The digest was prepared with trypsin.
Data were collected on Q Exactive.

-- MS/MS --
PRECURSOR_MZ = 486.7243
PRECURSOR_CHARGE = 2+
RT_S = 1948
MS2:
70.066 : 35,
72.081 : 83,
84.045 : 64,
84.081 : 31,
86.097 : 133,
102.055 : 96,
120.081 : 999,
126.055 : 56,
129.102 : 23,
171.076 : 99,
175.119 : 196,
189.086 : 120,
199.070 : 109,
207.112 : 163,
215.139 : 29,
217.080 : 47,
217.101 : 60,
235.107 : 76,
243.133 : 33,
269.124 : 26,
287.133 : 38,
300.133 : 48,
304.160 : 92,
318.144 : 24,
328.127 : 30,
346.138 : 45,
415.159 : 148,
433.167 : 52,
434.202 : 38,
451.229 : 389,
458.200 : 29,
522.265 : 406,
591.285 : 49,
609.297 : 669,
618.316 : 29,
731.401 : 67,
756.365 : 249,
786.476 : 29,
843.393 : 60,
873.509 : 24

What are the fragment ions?
y1 +R (175.12); y2 +E (304.16); y3 +F (451.23); y4 +A (522.27); y5 +S (609.30); y6 +F (756.37); y7 +S (843.39); b2 +ES (217.08); y2-NH3 (287.13); y3-NH3 (434.20); y5-H2O (591.29); b2-H2O (199.07); b3-H2O (346.14); b4-H2O (433.17); a1 (102.06); a2 (189.09); internal-SF-CO (207.11); internal-SF (235.11); Imm-E-H2O (84.05); Imm-F (120.08)

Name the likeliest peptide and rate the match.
{"ESFSAFER": "99%"}

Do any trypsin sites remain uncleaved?
No, none.

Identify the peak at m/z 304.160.
m/z 304.160: y2, the last 2 residues (ER), charge 1+.

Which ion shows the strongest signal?
The ion at m/z 120.081 is Imm-F, corresponding to the immonium ion of phenylalanine.

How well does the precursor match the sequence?
Referenced to the computed m/z of 486.7247, the error is -0.8 ppm.